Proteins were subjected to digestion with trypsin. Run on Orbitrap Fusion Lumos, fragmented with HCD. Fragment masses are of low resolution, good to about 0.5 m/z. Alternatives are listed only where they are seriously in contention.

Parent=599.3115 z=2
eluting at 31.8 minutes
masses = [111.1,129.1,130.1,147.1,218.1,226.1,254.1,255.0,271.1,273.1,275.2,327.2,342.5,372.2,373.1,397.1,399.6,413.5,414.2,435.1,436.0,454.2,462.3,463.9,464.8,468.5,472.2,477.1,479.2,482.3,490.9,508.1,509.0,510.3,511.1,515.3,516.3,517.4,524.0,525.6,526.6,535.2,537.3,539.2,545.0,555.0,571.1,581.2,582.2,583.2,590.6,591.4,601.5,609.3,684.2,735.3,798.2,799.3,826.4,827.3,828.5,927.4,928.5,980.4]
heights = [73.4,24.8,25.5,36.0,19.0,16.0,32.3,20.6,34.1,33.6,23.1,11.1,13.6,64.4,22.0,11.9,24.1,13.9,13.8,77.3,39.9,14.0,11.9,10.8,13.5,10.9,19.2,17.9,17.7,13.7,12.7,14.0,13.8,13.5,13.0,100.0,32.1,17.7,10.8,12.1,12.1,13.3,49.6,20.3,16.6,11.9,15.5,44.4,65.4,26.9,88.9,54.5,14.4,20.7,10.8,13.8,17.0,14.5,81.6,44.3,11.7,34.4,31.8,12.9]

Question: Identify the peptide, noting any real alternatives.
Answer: NRPLQGC[+57.0215]PGAK, 99%

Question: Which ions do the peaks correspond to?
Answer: 147.1 y1, 218.1 y2, 275.2 y3, 372.2 y4, 927.4 y9, 271.1 b2, 609.3 b5, 826.4 b7, 980.4 b9, 490.9 b9^2, 129.1 y1-H2O, 254.1 b2-NH3, 590.6 parent-H2O^2, 373.1 y4 M+1, 827.3 b7 M+1

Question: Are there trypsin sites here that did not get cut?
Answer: No site was missed.

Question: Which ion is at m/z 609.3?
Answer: The ion at m/z 609.3 is b5, corresponding to the first 5 residues (NRPLQ), charge 1+.